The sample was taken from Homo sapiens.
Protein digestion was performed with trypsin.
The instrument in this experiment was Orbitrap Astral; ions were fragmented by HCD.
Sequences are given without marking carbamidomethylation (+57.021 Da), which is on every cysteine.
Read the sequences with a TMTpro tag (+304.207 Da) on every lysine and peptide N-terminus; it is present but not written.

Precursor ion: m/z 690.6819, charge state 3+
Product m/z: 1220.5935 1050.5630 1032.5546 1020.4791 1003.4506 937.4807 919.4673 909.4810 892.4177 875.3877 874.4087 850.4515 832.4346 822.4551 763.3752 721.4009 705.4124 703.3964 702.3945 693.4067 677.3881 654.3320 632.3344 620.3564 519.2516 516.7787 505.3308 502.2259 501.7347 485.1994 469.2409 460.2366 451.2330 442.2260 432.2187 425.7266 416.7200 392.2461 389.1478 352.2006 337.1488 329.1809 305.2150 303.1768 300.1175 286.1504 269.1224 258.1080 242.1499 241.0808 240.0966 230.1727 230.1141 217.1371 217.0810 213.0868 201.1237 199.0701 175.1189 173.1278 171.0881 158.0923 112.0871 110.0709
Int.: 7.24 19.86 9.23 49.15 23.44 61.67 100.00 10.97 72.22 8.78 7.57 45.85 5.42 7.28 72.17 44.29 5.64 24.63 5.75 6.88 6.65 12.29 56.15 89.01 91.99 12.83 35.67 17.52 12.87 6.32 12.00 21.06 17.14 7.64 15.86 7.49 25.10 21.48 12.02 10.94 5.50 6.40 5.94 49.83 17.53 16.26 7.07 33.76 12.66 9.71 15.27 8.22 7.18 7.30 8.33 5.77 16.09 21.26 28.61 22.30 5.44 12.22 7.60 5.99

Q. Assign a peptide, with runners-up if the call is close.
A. SLDTESLQEMISEQR, probability 99%

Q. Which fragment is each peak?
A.
  175.1189 y1+
  303.1768 y2+
  432.2187 y3+
  519.2516 y4+
  632.3344 y5+
  763.3752 y6+
  892.4177 y7+
  1020.4791 y8+
  1220.5935 y10+
  392.2461 b1+
  505.3308 b2+
  620.3564 b3+
  721.4009 b4+
  850.4515 b5+
  937.4807 b6+
  1050.5630 b7+
  158.0923 y1-NH3+
  286.1504 y2-NH3+
  502.2259 y4-NH3+
  874.4087 y7-H2O+
  875.3877 y7-NH3+
  1003.4506 y8-NH3+
  501.7347 y8-H2O++
  703.3964 b4-H2O+
  832.4346 b5-H2O+
  919.4673 b6-H2O+
  1032.5546 b7-H2O+
  693.4067 a4+
  822.4551 a5+
  909.4810 a6+
  173.1278 internal-SL-CO
  199.0701 internal-DT-H2O
  201.1237 internal-SL
  217.0810 internal-DT
  230.1141 internal-QE-CO
  240.0966 internal-QE-H2O
  242.1499 internal-LQ
  258.1080 internal-QE
  329.1809 internal-SLQ
  389.1478 internal-QEM
  112.0871 immonium R-NH3
  305.2150 tag ion

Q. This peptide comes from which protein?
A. E3 ubiquitin-protein ligase LRSAM1 (LRSAM1, Q6UWE0), residues 494 to 508.

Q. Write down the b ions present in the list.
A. b1, b2, b3, b4, b5, b6 and b7.

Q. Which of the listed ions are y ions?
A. y1, y2, y3, y4, y5, y6, y7, y8 and y10.

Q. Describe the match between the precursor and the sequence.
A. The mass error is -1.6 ppm, as the calculated m/z is 690.6830.